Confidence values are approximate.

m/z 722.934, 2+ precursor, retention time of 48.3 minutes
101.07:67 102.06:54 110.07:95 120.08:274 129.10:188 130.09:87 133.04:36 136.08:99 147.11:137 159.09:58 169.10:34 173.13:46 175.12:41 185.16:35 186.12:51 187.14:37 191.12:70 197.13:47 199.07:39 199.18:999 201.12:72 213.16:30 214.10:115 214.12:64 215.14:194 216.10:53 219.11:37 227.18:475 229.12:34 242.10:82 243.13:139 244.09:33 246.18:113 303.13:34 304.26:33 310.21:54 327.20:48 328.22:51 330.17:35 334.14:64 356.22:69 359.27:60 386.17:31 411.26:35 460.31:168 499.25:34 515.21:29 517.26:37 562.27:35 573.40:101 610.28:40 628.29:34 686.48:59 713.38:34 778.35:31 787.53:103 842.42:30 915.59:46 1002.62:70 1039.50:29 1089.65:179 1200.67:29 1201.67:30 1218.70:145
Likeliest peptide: ILESSQTLLTLVK, almost certain
PTMs: none
Elemental formula: C65H117N15O21
Intensity explained: 67%
Cleavages seen: 11 of 12
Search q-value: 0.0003
Precursor neutral mass: 1443.853 Da
Annotated peaks:
101.07 67 Q immonium
102.06 54 E immonium
110.07 95 ?
120.08 274 ?
129.10 188 y1-H2O
130.09 87 y1-NH3
133.04 36 ?
136.08 99 ?
147.11 137 y1
159.09 58 ?
169.10 34 ?
173.13 46 ?
175.12 41 ?
185.16 35 internal LV-CO
186.12 51 ?
187.14 37 internal TL-CO
191.12 70 ?
197.13 47 internal TL-H2O
199.07 39 ?
199.18 999 a2
201.12 72 ?
213.16 30 internal LV
214.10 115 ?
214.12 64 ?
215.14 194 internal TL
216.10 53 internal SQ
219.11 37 ?
227.18 475 b2
229.12 34 ?
242.10 82 ?
243.13 139 internal LE
244.09 33 ?
246.18 113 y2
303.13 34 internal SSQ
304.26 33 ?
310.21 54 ?
327.20 48 ?
328.22 51 a3
330.17 35 internal LES
334.14 64 ?
356.22 69 b3
359.27 60 y3
386.17 31 ?
411.26 35 ?
460.31 168 y4
499.25 34 ?
515.21 29 ?
517.26 37 ?
562.27 35 ?
573.40 101 y5
610.28 40 ?
628.29 34 ?
686.48 59 y6
713.38 34 ?
778.35 31 ?
787.53 103 y7
842.42 30 ?
915.59 46 y8
1002.62 70 y9
1039.50 29 ?
1089.65 179 y10
1200.67 29 y11-H2O
1201.67 30 y11-NH3
1218.70 145 y11

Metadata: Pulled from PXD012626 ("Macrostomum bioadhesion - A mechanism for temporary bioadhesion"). The sample under study is from Macrostomum lignano. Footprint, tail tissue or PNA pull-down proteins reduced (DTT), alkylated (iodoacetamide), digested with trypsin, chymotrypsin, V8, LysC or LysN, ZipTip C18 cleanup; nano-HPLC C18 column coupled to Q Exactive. Sample conditions: strain: DV1. The protease here was trypsin. Data were collected with HCD fragmentation on Q Exactive.